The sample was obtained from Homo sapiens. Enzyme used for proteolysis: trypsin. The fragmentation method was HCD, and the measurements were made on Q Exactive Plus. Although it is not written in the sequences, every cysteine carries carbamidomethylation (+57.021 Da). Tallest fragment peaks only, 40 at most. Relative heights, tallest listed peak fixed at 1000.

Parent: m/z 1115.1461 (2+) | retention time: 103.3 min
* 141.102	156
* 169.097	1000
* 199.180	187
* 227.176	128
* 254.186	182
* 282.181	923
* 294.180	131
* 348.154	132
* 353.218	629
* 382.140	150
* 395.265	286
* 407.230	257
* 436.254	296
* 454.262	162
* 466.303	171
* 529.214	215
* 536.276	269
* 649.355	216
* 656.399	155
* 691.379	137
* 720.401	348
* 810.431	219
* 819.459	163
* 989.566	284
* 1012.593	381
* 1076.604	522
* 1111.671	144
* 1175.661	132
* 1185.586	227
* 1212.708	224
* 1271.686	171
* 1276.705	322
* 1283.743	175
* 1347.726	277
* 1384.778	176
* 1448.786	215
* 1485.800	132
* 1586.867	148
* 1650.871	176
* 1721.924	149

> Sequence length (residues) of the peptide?
A total of 22 residues.

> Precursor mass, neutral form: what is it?
2228.278 Da, which is the difference m/z − 1.00728 multiplied by 2.

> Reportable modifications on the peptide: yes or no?
Yes, this peptide has oxidation on M20.

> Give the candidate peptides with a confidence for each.
IIPAIATTTATVSGLVALEM[Oxidation]IK 0.99

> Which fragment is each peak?
  407.230 y3
  536.276 y4
  649.355 y5
  720.401 y6
  819.459 y7
  989.566 y9
  1076.604 y10
  1175.661 y11
  1276.705 y12
  1347.726 y13
  1448.786 y14
  1650.871 y16
  1721.924 y17
  227.176 b2
  395.265 b4
  1012.593 y10-64
  1111.671 y11-64
  1212.708 y12-64
  1283.743 y13-64
  199.180 a2
  282.181 int(IPA)
  353.218 int(PAIA)
  454.262 int(PAIAT)

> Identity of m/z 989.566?
The m/z 989.566 peak is y9, meaning the last 9 residues (GLVALEMIK), charge 1+.